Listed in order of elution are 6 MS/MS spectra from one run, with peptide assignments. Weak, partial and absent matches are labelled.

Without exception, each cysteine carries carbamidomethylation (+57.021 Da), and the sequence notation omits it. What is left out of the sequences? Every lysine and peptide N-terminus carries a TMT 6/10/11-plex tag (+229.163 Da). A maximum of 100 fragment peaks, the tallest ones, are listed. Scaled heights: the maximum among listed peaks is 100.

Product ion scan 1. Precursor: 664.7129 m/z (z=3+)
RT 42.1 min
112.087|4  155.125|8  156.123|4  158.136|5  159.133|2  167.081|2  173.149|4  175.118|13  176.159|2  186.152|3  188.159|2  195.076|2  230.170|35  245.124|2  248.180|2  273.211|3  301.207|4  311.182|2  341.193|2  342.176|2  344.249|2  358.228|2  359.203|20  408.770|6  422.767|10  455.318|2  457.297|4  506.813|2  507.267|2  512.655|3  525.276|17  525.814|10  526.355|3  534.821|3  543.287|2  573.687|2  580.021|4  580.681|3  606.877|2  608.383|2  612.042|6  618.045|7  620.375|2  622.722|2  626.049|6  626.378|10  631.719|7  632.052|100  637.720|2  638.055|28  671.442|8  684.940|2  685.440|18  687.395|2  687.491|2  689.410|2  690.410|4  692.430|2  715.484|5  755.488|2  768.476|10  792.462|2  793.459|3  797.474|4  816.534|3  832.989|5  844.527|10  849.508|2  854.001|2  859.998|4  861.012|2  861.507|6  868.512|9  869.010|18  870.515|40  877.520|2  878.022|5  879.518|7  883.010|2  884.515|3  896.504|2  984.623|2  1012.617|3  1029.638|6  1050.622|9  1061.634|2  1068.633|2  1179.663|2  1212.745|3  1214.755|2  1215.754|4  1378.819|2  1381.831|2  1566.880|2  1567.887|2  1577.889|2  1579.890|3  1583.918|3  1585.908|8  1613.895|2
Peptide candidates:
#1 AGKEPAKPS[Phospho]PSR, confident
Molecular formula: C76[13C]12H150N20[15N]3O26P; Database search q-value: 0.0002; Residues the ladder does not order: P5-A6, P8-S9, P10-S11
Fragment annotation: Imm-R-NH3 112.087, y1+ 175.118, whole tag 230.170, y2-NH3+ 245.124, a1+ 273.211, b1+ 301.207, y3-H2O+ 341.193, y3-NH3+ 342.176, b2+ 358.228, y3+ 359.203, b4++ 422.767, int. KP 455.318, b6++ 506.813, y5-H3PO4+ 525.276, y8-H3PO4++ 525.814, int. PAK 526.355, prec-H3PO4+++ 632.052, b7++ 685.440, a3+ 687.491, b3+ 715.484, b9-H3PO4++ 768.476, y11-H3PO4++ 797.474, a4+ 816.534, b4+ 844.527, a6+ 984.623, b6+ 1012.617, y8-H3PO4+ 1050.622, y9-H3PO4+ 1179.663

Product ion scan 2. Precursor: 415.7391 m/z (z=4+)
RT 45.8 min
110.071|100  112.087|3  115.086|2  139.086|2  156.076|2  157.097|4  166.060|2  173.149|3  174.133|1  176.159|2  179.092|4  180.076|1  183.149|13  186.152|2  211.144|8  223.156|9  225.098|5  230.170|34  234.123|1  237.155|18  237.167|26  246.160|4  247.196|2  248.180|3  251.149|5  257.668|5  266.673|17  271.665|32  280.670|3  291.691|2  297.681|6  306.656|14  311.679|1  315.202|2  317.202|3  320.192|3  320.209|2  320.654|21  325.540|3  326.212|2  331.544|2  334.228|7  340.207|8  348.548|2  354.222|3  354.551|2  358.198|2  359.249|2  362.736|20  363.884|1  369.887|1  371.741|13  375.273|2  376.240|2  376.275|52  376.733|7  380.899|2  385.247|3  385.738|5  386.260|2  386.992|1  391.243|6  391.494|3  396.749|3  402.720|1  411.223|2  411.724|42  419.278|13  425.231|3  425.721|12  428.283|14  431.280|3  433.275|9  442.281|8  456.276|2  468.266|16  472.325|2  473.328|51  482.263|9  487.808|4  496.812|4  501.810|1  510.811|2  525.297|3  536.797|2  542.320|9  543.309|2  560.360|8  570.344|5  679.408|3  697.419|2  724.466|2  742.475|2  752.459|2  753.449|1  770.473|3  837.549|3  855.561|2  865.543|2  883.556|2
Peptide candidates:
#1 SRS[Phospho]PIIHSPK, confident
Molecular formula: C65[13C]8H125N18[15N]2O21P; Residues the ladder does not order: P4-I5
Fragment annotation: Imm-H 110.071, Imm-R-NH3 112.087, int. PI-CO 183.149, int. PI 211.144, int. IH-CO 223.156, int. HS 225.098, whole tag 230.170, b2++ 237.155, y2++ 237.167, int. IH 251.149, b3-H3PO4++ 271.665, b1+ 317.202, b4-H3PO4++ 320.192, b3++ 320.654, y4-H2O++ 340.207, y1-NH3+ 359.249, y1+ 376.275, b5-H3PO4++ 376.733, prec-H3PO4++++ 391.243, prec-H3PO4++++ isotope 391.494, y5-H2O++ 396.749, b5++ 425.721, b6-H3PO4++ 433.275, b2-NH3+ 456.276, y2+ 473.328, b6++ 482.263, b3-H3PO4+ 542.320, y3+ 560.360, y4-H2O+ 679.408, y4+ 697.419, b5-H3PO4+ 752.459, b6-H3PO4+ 865.543

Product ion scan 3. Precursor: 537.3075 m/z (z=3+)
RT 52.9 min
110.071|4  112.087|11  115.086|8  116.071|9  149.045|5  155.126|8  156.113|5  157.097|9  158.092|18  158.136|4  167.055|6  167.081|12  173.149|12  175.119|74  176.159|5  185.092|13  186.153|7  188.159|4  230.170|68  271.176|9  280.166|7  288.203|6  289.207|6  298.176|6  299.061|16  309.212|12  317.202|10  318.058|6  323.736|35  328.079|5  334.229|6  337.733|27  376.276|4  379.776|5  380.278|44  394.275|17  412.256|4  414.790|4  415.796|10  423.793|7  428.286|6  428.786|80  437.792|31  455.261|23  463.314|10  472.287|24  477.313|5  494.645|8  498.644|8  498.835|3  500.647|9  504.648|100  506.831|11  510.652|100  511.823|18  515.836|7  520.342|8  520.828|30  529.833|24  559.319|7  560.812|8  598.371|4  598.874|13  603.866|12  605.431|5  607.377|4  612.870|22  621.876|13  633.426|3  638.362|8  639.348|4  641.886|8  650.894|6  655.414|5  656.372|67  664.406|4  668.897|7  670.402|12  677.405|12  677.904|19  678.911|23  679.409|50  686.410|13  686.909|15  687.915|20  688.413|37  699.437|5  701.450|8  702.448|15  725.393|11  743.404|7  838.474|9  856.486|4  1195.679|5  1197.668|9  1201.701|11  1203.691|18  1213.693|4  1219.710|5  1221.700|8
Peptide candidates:
#1 SKLS[Phospho]PSPSLR, confident
Molecular formula: C62[13C]8H123N16[15N]2O22P; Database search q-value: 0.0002; Residues the ladder does not order: P7-S8
Fragment annotation: Imm-R-NH3 112.087, y1-NH3+ 158.092, y1+ 175.119, whole tag 230.170, y2-NH3+ 271.176, y5++ 280.166, y2+ 288.203, a1+ 289.207, int. PSL 298.176, b1+ 317.202, b2++ 337.733, b3++ 394.275, b4-H3PO4++ 428.786, y4-NH3+ 455.261, y4+ 472.287, b5-H3PO4++ 477.313, prec-H3PO4+++ 504.648, b6-H3PO4++ 520.828, y5+ 559.319, b6-H2O++ 560.812, y9-H3PO4++ 598.371, b8-H3PO4++ 612.870, y6-H2O+ 638.362, y6-NH3+ 639.348, y6+ 656.372, y7-H3PO4+ 725.393, y8-H3PO4+ 838.474

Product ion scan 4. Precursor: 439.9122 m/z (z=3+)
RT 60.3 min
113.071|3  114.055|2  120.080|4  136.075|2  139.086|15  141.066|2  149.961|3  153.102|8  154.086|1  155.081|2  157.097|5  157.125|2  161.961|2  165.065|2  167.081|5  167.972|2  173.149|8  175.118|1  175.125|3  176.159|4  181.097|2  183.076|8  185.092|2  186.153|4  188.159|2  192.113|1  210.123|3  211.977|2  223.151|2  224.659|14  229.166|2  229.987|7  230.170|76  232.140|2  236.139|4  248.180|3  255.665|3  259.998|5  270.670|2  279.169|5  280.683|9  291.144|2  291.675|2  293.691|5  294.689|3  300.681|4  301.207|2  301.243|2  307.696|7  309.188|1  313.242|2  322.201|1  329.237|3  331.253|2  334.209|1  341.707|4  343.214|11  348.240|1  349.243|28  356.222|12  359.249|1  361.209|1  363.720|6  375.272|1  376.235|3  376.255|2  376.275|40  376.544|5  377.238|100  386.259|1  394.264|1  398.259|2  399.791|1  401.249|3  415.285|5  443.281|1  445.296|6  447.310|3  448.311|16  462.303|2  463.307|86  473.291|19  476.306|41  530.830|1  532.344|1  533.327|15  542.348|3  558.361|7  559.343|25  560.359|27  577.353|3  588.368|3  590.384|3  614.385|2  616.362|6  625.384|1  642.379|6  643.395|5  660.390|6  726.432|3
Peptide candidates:
#1 FVTT[Phospho]PSK, confident
Molecular formula: C52[13C]8H99N10[15N]2O18P; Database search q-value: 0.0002; Residues the ladder does not order: none
Fragment annotation: Imm-F 120.080, int. PS-CO 157.097, int. PS-H2O 167.081, int. PS 185.092, y2-H2O++ 223.151, whole tag 230.170, y3++ 280.683, y4-H3PO4++ 322.201, a1+ 349.243, y1-NH3+ 359.249, y1+ 376.275, b1+ 377.238, y2-H2O+ 445.296, a2+ 448.311, y2+ 463.307, b2+ 476.306, y3-H2O+ 542.348, b3-H2O+ 559.343, y3+ 560.359, b3+ 577.353, y4-H3PO4+ 643.395, b4-H3PO4+ 660.390

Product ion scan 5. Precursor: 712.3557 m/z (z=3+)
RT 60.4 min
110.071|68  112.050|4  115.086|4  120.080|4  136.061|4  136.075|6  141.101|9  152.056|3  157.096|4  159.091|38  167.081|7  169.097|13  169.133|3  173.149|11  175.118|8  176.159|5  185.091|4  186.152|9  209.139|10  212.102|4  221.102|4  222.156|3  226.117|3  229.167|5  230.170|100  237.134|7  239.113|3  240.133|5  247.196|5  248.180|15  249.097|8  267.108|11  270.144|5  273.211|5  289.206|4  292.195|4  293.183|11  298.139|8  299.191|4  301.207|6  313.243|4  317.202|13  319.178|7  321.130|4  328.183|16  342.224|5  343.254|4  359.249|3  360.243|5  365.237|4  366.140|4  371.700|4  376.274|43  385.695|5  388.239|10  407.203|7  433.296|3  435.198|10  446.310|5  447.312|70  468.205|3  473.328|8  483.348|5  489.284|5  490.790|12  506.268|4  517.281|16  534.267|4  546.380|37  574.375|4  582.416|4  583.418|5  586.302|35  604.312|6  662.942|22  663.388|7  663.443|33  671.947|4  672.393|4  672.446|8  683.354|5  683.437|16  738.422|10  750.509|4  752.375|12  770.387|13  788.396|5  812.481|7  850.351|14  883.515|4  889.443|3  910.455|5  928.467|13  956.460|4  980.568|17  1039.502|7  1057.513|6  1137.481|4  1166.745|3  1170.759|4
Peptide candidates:
#1 SAES[Phospho]PSWTPAEHVAK, possible
#2 SAESPSWT[Phospho]PAEHVAK, unlikely
#3 SAESPS[Phospho]WTPAEHVAK, unlikely
The fragments leave the site open.
Fragment annotation under the best match: Imm-H 110.071, int. PA-CO 141.101, int. PS-CO 157.096, Imm-W 159.091, int. PS-H2O 167.081, int. PA 169.097, int. PS 185.091, int. HV-CO 209.139, whole tag 230.170, int. HV 237.134, int. EH-CO 239.113, int. EH-H2O 249.097, int. EH 267.108, int. TPA 270.144, a1+ 289.206, int. PAE 298.139, b1+ 317.202, y4++ 342.224, y1-NH3+ 359.249, a2+ 360.243, y1+ 376.274, b2+ 388.239, int. PAEH 435.198, y2+ 447.312, a3+ 489.284, y7++ 490.790, b3+ 517.281, int. PAEHV 534.267, y3+ 546.380, b4-H3PO4+ 586.302, b5-H3PO4+ 683.354, y4+ 683.437, b6-H3PO4+ 770.387, y5+ 812.481, b6-H2O+ 850.351, y6+ 883.515, b7-H3PO4+ 956.460, y7+ 980.568, b8-H3PO4+ 1057.513, b8-H2O+ 1137.481

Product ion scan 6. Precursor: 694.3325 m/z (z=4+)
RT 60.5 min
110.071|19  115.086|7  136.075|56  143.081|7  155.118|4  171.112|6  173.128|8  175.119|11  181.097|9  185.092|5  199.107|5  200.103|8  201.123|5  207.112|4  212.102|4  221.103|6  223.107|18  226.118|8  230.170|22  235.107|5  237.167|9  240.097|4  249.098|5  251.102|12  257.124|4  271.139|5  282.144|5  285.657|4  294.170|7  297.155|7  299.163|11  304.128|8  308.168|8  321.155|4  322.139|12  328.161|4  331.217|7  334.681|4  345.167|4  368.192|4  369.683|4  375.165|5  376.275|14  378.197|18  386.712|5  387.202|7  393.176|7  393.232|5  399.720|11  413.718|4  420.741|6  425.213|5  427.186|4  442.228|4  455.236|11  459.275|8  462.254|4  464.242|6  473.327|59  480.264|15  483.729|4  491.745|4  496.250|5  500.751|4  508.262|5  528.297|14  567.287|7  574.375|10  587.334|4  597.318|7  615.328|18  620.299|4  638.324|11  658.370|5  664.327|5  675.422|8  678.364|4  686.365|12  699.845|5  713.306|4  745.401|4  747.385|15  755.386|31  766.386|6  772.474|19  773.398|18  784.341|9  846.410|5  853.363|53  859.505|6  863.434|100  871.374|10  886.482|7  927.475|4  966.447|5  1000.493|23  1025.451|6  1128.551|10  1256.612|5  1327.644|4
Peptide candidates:
#1 TQS[Phospho]SASLAASYAAQQHPQAAASYR, probable
#2 TQSS[Phospho]ASLAASYAAQQHPQAAASYR, unlikely
The fragments leave the site open.
Molecular formula: C112[13C]4H182N34[15N]O42P; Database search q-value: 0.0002; Residues the ladder does not order: S3-S4, L7-Y11, S22-Y23
Fragment annotation under the best match: Imm-H 110.071, int. AA-CO 115.086, Imm-Y 136.075, int. AA 143.081, int. SL-CO 173.128, y1+ 175.119, int. AQ 200.103, int. SL 201.123, int. YA-CO 207.112, int. SY-CO 223.107, int. PQ 226.118, whole tag 230.170, int. YA 235.107, int. SY 251.102, int. QQ 257.124, int. AAQ 271.139, int. PQA 297.155, int. ASY-H2O 304.128, y2-NH3+ 321.155, int. ASY 322.139, int. AQQ 328.161, b1+ 331.217, int. PQAA 368.192, int. AASY 393.176, y3+ 425.213, b2+ 459.275, y9-H2O++ 491.745, y4+ 496.250, y9++ 500.751, b3-H3PO4+ 528.297, y5+ 567.287, b4-H3PO4+ 615.328, y11-NH3++ 620.299, y6+ 638.324, y12++ 664.327, b5-H3PO4+ 686.365, y13++ 699.845, b4+ 713.306, y7+ 766.386, b6-H3PO4+ 773.398, b5+ 784.341, y8-NH3+ 846.410, b6-H2O+ 853.363, y8+ 863.434, b6+ 871.374, b7-H3PO4+ 886.482, b7-H2O+ 966.447, y9+ 1000.493, y10+ 1128.551, y11+ 1256.612, y12+ 1327.644

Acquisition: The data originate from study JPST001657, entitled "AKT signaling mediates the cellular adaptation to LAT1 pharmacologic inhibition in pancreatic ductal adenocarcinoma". The sample derives from Homo sapiens. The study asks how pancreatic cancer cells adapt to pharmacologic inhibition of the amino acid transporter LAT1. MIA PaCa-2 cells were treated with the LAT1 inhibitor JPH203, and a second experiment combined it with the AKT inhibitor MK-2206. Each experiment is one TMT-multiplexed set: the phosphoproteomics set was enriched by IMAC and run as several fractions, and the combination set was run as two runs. The digesting enzyme was trypsin. Acquired on Q Exactive.